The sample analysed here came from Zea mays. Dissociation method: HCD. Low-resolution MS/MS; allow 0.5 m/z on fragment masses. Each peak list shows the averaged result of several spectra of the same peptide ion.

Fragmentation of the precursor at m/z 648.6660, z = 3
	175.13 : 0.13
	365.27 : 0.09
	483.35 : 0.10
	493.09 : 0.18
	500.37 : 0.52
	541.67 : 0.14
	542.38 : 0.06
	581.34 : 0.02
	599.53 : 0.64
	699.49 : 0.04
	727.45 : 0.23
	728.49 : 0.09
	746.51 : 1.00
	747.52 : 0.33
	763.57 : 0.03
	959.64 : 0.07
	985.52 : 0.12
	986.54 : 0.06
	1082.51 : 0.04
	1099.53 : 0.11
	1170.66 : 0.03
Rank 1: RHAYAQSGNNVFVPVER
Confidence: 99%
Mods: none | Calculated mass: 1942.9762 Da | Residues the ladder does not order: R1-A3, Y4-Q6, S7-N9, P14-E16
Labelled peaks:
- 175.13: y1
- 365.27: b3
- 483.35: y4-NH3
- 493.09: b9++
- 500.37: y4
- 599.53: y5
- 699.49: a6
- 727.45: b6
- 746.51: y6
- 747.52: y6 isotope
- 959.64: y8
- 985.52: b9
- 986.54: b9 isotope
- 1082.51: b10-NH3
- 1099.53: b10
- 1170.66: a11